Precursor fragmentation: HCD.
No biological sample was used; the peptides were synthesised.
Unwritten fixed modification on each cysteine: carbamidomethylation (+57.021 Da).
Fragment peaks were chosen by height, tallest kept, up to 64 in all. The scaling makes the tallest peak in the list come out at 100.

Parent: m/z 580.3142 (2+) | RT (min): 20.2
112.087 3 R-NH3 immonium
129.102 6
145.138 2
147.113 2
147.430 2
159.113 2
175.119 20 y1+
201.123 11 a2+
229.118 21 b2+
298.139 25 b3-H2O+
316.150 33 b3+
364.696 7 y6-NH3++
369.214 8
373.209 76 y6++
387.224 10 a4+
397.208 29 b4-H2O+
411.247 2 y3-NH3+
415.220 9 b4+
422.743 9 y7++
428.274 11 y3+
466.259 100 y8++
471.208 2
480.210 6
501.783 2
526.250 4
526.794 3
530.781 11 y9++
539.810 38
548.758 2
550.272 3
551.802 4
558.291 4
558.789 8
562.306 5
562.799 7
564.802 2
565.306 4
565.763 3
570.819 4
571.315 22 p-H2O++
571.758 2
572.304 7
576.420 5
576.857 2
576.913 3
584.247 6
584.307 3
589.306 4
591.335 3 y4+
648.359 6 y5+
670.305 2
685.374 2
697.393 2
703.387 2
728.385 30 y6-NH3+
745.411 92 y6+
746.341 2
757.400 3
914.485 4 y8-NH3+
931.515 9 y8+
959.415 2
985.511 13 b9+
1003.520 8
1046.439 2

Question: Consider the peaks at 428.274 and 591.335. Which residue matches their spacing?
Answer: The gap equals 163.061 and corresponds to tyrosine (Y), which has a residue mass of 163.063.

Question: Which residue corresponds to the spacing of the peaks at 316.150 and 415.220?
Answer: The gap equals 99.070 and corresponds to valine (V), which has a residue mass of 99.068.

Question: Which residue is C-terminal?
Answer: R = arginine.

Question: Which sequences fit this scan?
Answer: VESVPGYPRR
Match confidence: 99%